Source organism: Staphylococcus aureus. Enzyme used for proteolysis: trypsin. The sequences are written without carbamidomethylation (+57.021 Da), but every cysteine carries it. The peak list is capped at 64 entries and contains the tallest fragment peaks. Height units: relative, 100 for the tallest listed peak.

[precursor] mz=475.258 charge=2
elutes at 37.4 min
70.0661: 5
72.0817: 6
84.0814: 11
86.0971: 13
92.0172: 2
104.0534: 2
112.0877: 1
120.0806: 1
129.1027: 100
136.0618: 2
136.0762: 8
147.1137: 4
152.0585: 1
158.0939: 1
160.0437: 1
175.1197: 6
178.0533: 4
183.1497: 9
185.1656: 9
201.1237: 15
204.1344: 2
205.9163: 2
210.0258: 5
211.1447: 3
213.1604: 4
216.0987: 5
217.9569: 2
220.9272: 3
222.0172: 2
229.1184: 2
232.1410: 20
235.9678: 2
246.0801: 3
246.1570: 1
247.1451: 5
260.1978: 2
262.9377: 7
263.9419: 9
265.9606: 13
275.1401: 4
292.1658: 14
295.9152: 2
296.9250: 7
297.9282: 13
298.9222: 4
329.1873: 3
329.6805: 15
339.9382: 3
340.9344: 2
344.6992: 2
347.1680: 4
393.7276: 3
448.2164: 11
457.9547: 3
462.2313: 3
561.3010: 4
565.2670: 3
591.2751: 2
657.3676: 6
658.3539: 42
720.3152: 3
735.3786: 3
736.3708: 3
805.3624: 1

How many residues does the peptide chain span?
Residue count: 8.

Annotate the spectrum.
y_1 +R = 175.1197, y_2 +G = 232.1410, y_3 +N[+0.9840] = 347.1680, y_4 +T = 448.2164, y_5 +I = 561.3010, y_6 +P = 658.3539, y_6^2 = 329.6805, y_7^2 +K = 393.7276, b_2 +YK = 292.1658, y_1-NH3 = 158.0939, y_4-NH3^2 = 216.0987, b_2-NH3 = 275.1401, immonium P = 70.0661, immonium K-NH3 = 84.0814, immonium L/I = 86.0971, immonium R-NH3 = 112.0877, immonium Y = 136.0762

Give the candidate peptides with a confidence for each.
{"YKPITN[+0.9840]GR": "98%"}

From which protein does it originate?
Large ribosomal subunit protein uL2 (rplB, P60431), residues 6 to 13.

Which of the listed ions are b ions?
b2.

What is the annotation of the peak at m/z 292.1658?
m/z 292.1658 is identified as b_2, representing the first 2 residues (YK), charge 1+.